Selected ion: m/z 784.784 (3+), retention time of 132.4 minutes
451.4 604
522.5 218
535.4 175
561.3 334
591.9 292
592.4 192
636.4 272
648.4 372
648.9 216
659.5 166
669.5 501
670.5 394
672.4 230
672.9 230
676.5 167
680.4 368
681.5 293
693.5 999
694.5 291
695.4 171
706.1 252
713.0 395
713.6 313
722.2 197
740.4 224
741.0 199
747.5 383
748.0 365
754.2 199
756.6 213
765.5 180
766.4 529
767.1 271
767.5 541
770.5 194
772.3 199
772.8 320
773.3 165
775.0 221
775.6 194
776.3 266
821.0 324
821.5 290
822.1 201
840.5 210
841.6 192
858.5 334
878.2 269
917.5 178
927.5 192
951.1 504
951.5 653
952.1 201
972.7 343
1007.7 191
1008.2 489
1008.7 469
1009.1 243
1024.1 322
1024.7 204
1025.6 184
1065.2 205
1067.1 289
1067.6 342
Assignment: [+304.2054]-QLLQANPILESFGNAK[+304.2054] as its M+1 isotope [good]
Modifications: an iTRAQ 8-plex tag on the N-terminus and an iTRAQ 8-plex tag on K16 | Intensity explained: 31% | Order not fixed by the main ion series: Q1-L3, Q4-A5, P7-I8
Peak identities:
451.4  y1
522.5  y2
591.9  b8^2
636.4  y3
648.4  b9^2
659.5  b3
676.5  y4-NH3
693.5  y4
694.5  y4 iso1
713.0  b10^2
747.5  y11^2
756.6  b11^2
840.5  y5
858.5  b5 or b13^2
927.5  y6
951.1  b15^2
972.7  b6

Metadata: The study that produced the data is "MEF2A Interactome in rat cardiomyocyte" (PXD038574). Organism: Rattus norvegicus. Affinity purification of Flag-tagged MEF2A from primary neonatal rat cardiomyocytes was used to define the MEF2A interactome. Digestion enzyme: trypsin. How were the spectra acquired? On Orbitrap Fusion, using CID. Fragment m/z values are accurate only to about 0.5.